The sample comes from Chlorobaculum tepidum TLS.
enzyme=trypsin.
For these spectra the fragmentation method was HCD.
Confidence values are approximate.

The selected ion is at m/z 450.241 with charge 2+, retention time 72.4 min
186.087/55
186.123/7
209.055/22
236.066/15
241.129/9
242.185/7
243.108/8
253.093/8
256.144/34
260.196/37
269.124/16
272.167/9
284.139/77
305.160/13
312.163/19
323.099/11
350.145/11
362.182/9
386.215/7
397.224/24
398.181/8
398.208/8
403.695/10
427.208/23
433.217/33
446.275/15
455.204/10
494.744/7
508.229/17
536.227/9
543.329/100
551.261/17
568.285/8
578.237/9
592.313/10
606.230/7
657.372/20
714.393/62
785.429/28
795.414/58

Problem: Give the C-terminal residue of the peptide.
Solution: That is lysine (K).

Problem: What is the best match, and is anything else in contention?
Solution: {"NAGNPWLK": "99%"}

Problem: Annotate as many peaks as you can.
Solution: 260.196 -> y2 | 446.275 -> y3 | 543.329 -> y4 | 272.167 -> y4²⁺ | 657.372 -> y5 | 714.393 -> y6 | 785.429 -> y7 | 186.087 -> b2 | 243.108 -> b3 | 242.185 -> y2-H2O | 269.124 -> GNP internal | 397.224 -> PWL internal | 398.181 -> NPW internal | 455.204 -> GNPW internal

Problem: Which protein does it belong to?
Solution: Fumarylacetoacetate hydrolase family protein (CT1043, Q8KDK4), residues 122 to 129.

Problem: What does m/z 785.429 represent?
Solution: m/z 785.429 is due to y7, that is, the last 7 residues (AGNPWLK), charge 1+.

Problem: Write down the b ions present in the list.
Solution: b2 and b3.

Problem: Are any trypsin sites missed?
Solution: No, none.